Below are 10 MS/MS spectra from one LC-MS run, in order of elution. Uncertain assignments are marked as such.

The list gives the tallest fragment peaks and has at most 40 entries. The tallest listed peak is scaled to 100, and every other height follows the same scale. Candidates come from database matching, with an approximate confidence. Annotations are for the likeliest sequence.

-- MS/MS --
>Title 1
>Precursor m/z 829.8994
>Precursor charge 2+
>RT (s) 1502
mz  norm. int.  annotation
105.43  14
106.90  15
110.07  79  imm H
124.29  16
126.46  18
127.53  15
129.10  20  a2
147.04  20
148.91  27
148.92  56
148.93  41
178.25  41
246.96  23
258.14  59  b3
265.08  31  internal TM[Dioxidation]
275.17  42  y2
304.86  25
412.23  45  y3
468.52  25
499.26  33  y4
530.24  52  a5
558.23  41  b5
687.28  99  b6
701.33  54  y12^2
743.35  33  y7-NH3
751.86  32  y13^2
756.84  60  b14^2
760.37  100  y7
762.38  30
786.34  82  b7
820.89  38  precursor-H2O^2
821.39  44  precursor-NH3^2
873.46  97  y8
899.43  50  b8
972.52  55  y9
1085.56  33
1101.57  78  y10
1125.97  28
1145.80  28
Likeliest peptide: GVTM[Dioxidation]HEVIGGFSHQK
Reliability: 0.85
Close rivals: anything else, 0.15
Molecular formula: C71H111N21O23S
Neutral mass: 1657.784 Da
Order not shown by the fragments: G1-V2, M4-H5, G9-F11

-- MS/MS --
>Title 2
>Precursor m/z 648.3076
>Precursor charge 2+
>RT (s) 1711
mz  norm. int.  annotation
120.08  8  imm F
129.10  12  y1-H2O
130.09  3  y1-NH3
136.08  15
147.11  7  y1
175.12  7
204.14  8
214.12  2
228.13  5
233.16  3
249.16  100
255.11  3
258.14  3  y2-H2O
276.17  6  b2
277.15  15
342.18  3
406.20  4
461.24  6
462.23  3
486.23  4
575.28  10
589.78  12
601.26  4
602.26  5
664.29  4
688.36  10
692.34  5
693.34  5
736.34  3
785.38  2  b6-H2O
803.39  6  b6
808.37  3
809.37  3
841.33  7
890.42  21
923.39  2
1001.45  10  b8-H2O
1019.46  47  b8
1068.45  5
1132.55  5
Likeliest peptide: KFEFNHTDEK with an M+1 precursor
Reliability: 0.65
Close rivals: anything else, 0.35
Neutral mass: 1294.601 Da (M+1 peak)

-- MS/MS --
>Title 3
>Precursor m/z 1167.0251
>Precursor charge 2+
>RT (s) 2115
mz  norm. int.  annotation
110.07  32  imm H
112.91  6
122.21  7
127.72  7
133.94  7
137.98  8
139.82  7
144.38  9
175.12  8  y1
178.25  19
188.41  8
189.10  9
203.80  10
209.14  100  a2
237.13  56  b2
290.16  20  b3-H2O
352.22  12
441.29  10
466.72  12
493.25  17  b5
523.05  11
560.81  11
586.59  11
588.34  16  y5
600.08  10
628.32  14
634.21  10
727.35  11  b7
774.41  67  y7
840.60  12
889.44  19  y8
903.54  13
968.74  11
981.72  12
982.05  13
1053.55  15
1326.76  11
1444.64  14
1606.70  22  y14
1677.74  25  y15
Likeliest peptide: HVAGQYAYD[Dehydrated]NLDDDGEAQTLR
Reliability: 0.15
Close rivals: HVAGQYAYDNLD[Dehydrated]DDGEAQTLR, 0.10; HVAGQYAYDNLDD[Dehydrated]DGEAQTLR, 0.10; anything else, 0.65
Neutral mass: 2332.036 Da

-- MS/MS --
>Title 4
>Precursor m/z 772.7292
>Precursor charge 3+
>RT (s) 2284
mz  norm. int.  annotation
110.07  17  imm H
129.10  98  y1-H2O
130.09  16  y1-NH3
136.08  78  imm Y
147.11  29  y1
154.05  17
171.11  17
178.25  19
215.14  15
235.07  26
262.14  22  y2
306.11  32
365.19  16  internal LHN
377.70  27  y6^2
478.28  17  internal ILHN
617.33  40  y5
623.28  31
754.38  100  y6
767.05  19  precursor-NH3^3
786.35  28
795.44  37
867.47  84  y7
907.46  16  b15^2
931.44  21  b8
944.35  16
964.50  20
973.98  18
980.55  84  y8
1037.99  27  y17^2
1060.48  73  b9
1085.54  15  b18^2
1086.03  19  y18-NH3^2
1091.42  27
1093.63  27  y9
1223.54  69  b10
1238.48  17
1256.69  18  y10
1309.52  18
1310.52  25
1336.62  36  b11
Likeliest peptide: KIESE[Methyl]NTDEYIILHNIQDK
Reliability: 0.35
Close rivals: KIE[Methyl]SENTDEYIILHNIQDK, 0.35; KIESENTD[Methyl]EYIILHNIQDK, 0.10; anything else, 0.20
Source protein: Peptidase M6 (CTM62_02565, A0A2D3L5B1)
Neutral mass: 2315.166 Da

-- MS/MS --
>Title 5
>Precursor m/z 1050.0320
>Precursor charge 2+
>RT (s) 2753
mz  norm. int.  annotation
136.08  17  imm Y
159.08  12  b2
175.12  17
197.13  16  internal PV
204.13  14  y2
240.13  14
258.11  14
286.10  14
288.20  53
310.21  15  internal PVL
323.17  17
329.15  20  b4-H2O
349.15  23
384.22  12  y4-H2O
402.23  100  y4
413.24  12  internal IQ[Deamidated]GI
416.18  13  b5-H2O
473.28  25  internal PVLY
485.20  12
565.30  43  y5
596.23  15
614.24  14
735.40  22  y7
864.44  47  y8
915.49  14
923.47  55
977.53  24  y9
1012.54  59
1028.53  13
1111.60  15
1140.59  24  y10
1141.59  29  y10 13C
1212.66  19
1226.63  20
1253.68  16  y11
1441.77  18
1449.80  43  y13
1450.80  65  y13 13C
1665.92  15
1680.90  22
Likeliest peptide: SASTSSEPVLYIQ[Deamidated]GIYPTGK
Reliability: 0.99
Molecular formula: C94H147N21O33
Neutral mass: 2098.049 Da
Order not shown by the fragments: S1-A2, S3-E7, P8-V9, G14-I15, P17-T18, G19-K20

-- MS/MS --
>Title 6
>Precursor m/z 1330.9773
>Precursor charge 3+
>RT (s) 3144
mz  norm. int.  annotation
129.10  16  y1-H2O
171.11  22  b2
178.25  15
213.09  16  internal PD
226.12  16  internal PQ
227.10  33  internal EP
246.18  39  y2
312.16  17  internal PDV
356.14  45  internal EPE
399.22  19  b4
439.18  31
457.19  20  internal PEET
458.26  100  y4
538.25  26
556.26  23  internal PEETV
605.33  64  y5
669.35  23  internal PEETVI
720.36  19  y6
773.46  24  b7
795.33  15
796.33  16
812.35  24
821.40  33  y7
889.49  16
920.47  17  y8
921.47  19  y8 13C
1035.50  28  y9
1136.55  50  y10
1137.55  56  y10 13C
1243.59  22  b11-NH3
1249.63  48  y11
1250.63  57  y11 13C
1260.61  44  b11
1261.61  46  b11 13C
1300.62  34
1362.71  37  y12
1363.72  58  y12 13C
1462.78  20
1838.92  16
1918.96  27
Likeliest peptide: AVVEFKVDENEPQTNQGGEPEETVILTDVTDFPDVK with an M+2 precursor
Reliability: 0.85
Close rivals: anything else, 0.15
Molecular formula: C174H270N42O65
Neutral mass: 3989.910 Da (M+2 peak)
Order not shown by the fragments: A1-V2, V3-E4, F5-V7, D8-E11, P12-V24, P33-D34, V35-K36

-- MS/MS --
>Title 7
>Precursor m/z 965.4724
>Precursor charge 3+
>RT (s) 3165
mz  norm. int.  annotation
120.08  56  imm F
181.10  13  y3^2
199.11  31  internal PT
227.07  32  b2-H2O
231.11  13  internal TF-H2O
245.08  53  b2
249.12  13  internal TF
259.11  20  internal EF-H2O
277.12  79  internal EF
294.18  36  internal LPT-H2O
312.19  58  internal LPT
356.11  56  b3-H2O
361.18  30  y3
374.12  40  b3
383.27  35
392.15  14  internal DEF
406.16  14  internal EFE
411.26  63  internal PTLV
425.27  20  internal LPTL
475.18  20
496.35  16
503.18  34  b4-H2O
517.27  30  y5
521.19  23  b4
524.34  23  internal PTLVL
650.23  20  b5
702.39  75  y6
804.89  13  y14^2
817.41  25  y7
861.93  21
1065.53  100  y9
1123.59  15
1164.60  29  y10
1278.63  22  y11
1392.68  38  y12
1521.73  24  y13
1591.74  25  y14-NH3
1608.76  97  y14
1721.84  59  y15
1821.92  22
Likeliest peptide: EDEFELPTLVLSENNVTFDK[Carbamidomethyl]GVGER
Reliability: 0.75
Close rivals: anything else, 0.25
Neutral mass: 2893.395 Da

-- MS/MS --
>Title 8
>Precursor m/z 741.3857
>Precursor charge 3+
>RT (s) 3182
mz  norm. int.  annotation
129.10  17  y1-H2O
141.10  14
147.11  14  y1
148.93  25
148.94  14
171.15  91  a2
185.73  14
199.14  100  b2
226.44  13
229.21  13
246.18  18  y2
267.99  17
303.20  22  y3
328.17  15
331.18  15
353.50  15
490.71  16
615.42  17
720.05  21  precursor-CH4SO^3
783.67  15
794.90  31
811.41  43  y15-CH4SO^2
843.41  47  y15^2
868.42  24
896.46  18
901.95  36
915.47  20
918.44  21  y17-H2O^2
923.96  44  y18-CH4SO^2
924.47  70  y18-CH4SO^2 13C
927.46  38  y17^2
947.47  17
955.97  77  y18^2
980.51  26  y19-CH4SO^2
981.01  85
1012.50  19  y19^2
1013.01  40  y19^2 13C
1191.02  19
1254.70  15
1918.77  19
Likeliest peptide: VVIGPAPAPITEYELM[Oxidation]IAGVK, carrying a calcium ion in place of two protons (+37.947 Da) at an undetermined site
Reliability: 0.40
Close rivals: anything else, 0.60
Neutral mass: 2221.135 Da

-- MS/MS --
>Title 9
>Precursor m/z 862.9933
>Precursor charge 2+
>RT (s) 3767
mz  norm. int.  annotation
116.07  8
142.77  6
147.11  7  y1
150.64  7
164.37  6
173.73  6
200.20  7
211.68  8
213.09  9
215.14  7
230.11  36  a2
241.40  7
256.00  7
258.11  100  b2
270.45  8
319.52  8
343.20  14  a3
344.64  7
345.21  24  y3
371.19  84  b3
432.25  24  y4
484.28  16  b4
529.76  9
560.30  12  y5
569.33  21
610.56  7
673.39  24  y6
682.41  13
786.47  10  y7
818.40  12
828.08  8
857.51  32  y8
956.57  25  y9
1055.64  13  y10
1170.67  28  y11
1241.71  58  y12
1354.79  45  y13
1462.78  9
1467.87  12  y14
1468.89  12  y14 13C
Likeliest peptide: NE[Methyl]LIADVVALLQSPTK
Reliability: 0.90
Molecular formula: C77H133N19O25
Neutral mass: 1723.972 Da
Order not shown by the fragments: N1-E2, P14-T15

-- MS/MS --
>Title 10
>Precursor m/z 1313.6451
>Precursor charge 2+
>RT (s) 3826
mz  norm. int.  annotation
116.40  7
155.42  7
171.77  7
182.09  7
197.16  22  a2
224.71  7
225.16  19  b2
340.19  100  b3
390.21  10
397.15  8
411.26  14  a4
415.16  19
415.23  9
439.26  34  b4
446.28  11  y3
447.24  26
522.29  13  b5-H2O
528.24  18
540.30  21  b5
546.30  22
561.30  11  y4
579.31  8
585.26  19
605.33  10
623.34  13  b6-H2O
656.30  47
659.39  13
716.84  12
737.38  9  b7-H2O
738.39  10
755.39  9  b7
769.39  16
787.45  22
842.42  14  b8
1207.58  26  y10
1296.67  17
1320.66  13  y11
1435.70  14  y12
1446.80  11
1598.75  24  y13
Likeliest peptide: [Delta:H(2)C(2)]-VVDVTTNSSVYDITTSEEVDWLK
Reliability: 0.90
Neutral mass: 2625.276 Da
Order not shown by the fragments: V1-V2, T6-N7, S9-V10, T14-V19, W21-K23

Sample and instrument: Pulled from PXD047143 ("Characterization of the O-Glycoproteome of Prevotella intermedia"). The sample comes from Prevotella intermedia ATCC 25611 = DSM 20706. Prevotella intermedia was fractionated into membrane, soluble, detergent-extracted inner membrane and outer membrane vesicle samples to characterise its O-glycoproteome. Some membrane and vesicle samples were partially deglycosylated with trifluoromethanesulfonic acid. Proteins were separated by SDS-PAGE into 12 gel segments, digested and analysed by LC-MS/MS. Conditions of this sample: strain: ATCC 25611. The enzyme used for digestion was trypsin. MS used: Orbitrap Fusion Lumos.